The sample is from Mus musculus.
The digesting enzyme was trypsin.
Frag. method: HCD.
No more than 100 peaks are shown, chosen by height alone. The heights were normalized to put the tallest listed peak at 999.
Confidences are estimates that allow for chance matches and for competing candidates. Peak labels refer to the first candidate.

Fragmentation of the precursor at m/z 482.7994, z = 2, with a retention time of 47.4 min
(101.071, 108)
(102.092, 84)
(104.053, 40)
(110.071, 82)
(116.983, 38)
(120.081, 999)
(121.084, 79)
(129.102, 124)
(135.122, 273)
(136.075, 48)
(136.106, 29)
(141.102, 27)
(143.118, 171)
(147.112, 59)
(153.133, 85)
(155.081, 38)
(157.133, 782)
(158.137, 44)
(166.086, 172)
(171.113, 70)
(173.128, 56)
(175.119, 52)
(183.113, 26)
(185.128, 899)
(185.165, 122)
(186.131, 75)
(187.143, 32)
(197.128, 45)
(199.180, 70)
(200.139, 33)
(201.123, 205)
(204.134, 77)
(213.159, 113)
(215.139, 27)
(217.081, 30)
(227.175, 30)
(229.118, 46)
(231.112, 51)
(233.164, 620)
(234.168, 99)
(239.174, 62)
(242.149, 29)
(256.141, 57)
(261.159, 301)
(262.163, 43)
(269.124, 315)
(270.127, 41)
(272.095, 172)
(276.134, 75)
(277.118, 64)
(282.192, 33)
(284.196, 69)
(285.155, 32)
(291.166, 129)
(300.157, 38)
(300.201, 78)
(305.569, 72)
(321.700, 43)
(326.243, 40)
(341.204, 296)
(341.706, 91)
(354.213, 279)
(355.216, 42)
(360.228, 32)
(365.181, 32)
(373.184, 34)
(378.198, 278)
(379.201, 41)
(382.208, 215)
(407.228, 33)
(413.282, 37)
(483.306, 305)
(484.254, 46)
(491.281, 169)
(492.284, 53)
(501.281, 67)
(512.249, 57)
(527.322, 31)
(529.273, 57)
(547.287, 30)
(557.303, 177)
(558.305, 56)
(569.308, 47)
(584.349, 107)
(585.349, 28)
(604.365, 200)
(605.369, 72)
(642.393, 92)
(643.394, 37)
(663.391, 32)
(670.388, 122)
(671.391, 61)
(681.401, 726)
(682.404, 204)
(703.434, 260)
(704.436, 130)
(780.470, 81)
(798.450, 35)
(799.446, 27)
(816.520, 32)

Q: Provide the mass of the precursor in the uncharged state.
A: 963.584 Da; that is (m/z − 1.00728) times 2.

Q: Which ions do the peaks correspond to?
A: y1 +K[+6.0201] = 153.13, y2 +F = 300.20, y3 +I = 413.28, y4 +N = 527.32, y5 +G = 584.35, y6 +P = 681.40, y6^2+ = 341.20, y7 +V = 780.47, b2 +AL = 185.13, b3 +V = 284.20, y1-H2O = 135.12, y1-NH3 = 136.11, y2-H2O = 282.19, a2 = 157.13, internal-PGN = 269.12, internal-GNI = 285.16, internal-PGNI = 382.21, internal-PGNIF = 529.27, imm(F) = 120.08, imm(F) 13C = 121.08, a2 13C = 158.14, b2 13C = 186.13, internal-PGN 13C = 270.13, y6^2+ 13C = 341.71, y5 13C = 585.35, y6 13C = 682.40

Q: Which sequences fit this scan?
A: ALVPGNIFK[+6.0201]
Reliability: confident, 99%